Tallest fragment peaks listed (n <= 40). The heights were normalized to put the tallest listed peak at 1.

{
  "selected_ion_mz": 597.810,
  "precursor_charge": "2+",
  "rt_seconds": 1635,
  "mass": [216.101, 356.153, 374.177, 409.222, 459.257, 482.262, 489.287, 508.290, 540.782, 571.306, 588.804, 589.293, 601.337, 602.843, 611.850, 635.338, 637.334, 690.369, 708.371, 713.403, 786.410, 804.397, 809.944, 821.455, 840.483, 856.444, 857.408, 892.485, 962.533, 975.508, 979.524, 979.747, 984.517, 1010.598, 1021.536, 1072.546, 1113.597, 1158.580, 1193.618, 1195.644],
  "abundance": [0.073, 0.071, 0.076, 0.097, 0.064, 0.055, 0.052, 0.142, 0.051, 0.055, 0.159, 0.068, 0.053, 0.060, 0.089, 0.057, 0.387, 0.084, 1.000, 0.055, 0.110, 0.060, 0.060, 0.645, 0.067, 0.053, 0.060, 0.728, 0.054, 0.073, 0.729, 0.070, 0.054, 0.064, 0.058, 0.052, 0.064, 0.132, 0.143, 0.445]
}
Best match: NTSAIAEVFSR
Match confidence: 99%
Explained intensity: 64% | Bond coverage: 7 of 10 | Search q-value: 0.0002 | Measured neutral mass: 1193.605 Da | Peptide ends: one end was not made by the enzyme | Stretches of unproven order: N1-T2, F9-R11
What each peak is:
y3 +FSR: 409.222
y4 +V: 508.290
y5 +E: 637.334
y6 +A: 708.371
y7 +I: 821.455
y8 +A: 892.485
y9 +S: 979.524
b2 +NT: 216.101
b8: 786.410
precursor-H2O²⁺: 588.804
precursor-NH3²⁺: 589.293

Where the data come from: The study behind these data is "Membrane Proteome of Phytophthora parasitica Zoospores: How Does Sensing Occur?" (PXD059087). The sample is from Phytophthora nicotianae. Sample details: material: zoospore flagella membrane fraction; time: zoospore stage; medium: V8 liquid medium, then 2% water agar for 7 days, zoospores released in water; extract: membrane-enriched (Mem-PER), SDS-PAGE gel band in-gel tryptic digest. Digestion was done with trypsin. Instrument: timsTOF Pro.